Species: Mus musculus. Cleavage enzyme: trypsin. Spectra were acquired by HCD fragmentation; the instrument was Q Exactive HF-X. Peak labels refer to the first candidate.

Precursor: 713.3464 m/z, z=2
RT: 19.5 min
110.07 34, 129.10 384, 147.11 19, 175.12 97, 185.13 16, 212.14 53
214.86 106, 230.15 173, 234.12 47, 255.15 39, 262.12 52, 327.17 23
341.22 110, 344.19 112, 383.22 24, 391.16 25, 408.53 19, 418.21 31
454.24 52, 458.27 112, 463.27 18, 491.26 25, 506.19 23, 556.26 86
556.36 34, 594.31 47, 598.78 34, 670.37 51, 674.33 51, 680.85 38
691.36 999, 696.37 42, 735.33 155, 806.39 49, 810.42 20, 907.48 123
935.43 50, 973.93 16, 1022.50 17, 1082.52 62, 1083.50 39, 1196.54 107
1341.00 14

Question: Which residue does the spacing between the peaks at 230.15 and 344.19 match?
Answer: The peaks are 114.04 apart, matching asparagine (N) with residue mass 114.04.

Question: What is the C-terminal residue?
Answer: The residue is arginine (R).

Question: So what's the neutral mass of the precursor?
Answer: 1424.678 Da = 2 × (m/z − 1.00728).

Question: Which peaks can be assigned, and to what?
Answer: 175.12 [y1 +R]; 383.22 [y3 +HA]; 594.31 [y5 +PN]; 691.36 [y6 +P]; 806.39 [y7 +D]; 935.43 [y8 +E]; 1196.54 [y10 +NF]; 598.78 [y10++]; 230.15 [b2 +TK]; 344.19 [b3 +N]; 491.26 [b4 +F]; 735.33 [b6 +ED]; 674.33 [y6-NH3]; 212.14 [b2-H2O]; 327.17 [b3-NH3]; 463.27 [a4]; 234.12 [int NF-CO]; 262.12 [int NF]; 391.16 [int NFE]; 506.19 [int NFED]; 110.07 [imm H]

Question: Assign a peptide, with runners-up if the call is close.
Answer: {"TKNFEDPPNHAR": 0.99}

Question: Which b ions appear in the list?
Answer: b2, b3, b4 and b6.